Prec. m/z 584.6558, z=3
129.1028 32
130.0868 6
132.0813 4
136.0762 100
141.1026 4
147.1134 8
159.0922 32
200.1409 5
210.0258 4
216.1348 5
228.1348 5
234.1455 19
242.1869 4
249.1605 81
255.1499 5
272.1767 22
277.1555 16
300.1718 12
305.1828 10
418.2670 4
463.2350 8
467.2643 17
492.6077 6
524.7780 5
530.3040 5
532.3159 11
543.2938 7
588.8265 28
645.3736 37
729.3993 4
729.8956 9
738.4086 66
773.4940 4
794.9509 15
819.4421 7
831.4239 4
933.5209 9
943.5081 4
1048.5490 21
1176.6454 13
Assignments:
- y1, 147.1134
- y2, 234.1455
- y3, 305.1828
- y4, 418.2670
- y5, 532.3159
- y7, 773.4940
- y8, 933.5209
- y8^2, 467.2643
- y9, 1048.5490
- y9^2, 524.7780
- y10, 1176.6454
- y10^2, 588.8265
- y12^2, 738.4086
- y12^3, 492.6077
- y13^2, 794.9509
- y13^3, 530.3040
- b2, 277.1555
- b3, 463.2350
- b6, 819.4421
- y1-18, 129.1028
- y1-17, 130.0868
- y2-18, 216.1348
- y12-18^2, 729.3993
- y12-17^2, 729.8956
- a2, 249.1605
- int IN-28, 200.1409
- int IN, 228.1348
- int LK, 242.1869
- int LW-28, 272.1767
- int LW, 300.1718
- int WLKD, 543.2938
- Y immonium, 136.0762
- W immonium, 159.0922
Peptide matches: {"YLWLKDC[+57.0215]KINLASK": 0.99}
Mods: carbamidomethylation on C7
Chemical formula: C81H130N20O21S
Error: +0.9 ppm
Intensity explained: 90%
Protein's organism: Homo sapiens

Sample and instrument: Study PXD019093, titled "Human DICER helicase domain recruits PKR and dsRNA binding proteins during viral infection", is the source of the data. Sample organism: Homo sapiens. Sample conditions: material: cell lysate; treatment: mock infection; extract: anti-MYC control immunoprecipitation. Spectra were acquired on Q Exactive.